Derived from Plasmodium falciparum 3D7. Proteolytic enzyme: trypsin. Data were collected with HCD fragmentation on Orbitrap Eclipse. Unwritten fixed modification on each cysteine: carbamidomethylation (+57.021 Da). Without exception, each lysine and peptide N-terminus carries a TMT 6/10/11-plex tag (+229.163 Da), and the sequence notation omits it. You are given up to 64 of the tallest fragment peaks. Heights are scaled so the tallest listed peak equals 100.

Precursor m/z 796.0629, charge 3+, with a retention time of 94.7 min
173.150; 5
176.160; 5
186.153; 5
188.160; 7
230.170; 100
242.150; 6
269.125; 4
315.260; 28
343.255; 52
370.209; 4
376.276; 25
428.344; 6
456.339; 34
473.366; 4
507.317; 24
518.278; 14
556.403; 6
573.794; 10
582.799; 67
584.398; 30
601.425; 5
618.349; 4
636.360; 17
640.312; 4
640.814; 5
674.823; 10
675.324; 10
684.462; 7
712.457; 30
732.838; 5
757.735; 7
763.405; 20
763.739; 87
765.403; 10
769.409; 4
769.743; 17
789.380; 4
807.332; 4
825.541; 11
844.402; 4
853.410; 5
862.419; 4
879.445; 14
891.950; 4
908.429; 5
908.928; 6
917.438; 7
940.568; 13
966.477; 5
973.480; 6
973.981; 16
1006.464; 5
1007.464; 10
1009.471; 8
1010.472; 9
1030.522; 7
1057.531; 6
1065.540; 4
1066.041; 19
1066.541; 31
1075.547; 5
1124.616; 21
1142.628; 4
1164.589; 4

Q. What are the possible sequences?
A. {"LLQQIDS[+79.9663]DERNEEMK": "99%"}

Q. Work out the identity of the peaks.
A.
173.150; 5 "none"
176.160; 5 "none"
186.153; 5 "none"
188.160; 7 "none"
230.170; 100 "tag ion"
242.150; 6 "int. LQ"
269.125; 4 "none"
315.260; 28 "a1"
343.255; 52 "b1"
370.209; 4 "int. LQQ"
376.276; 25 "y1"
428.344; 6 "a2"
456.339; 34 "b2"
473.366; 4 "none"
507.317; 24 "y2"
518.278; 14 "y6^2"
556.403; 6 "a3"
573.794; 10 "y7-H2O^2"
582.799; 67 "y7^2"
584.398; 30 "b3"
601.425; 5 "none"
618.349; 4 "y3-H2O"
636.360; 17 "y3"
640.312; 4 "y8^2"
640.814; 5 "y8^2 isotope"
674.823; 10 "y9-H3PO4^2"
675.324; 10 "y9-H3PO4^2 isotope"
684.462; 7 "a4"
712.457; 30 "b4"
732.838; 5 "none"
757.735; 7 "none"
763.405; 20 "precursor-H3PO4^3"
763.739; 87 "none"
765.403; 10 "y4"
769.409; 4 "none"
769.743; 17 "none"
789.380; 4 "none"
807.332; 4 "none"
825.541; 11 "b5"
844.402; 4 "none"
853.410; 5 "none"
862.419; 4 "y5-NH3"
879.445; 14 "y5"
891.950; 4 "none"
908.429; 5 "none"
908.928; 6 "none"
917.438; 7 "none"
940.568; 13 "b6"
966.477; 5 "none"
973.480; 6 "y14-H3PO4^2"
973.981; 16 "none"
1006.464; 5 "none"
1007.464; 10 "none"
1009.471; 8 "none"
1010.472; 9 "none"
1030.522; 7 "none"
1057.531; 6 "none"
1065.540; 4 "none"
1066.041; 19 "none"
1066.541; 31 "none"
1075.547; 5 "none"
1124.616; 21 "b8-H3PO4"
1142.628; 4 "none"
1164.589; 4 "y7"

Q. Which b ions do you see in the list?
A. b1, b2, b3, b4, b5 and b6.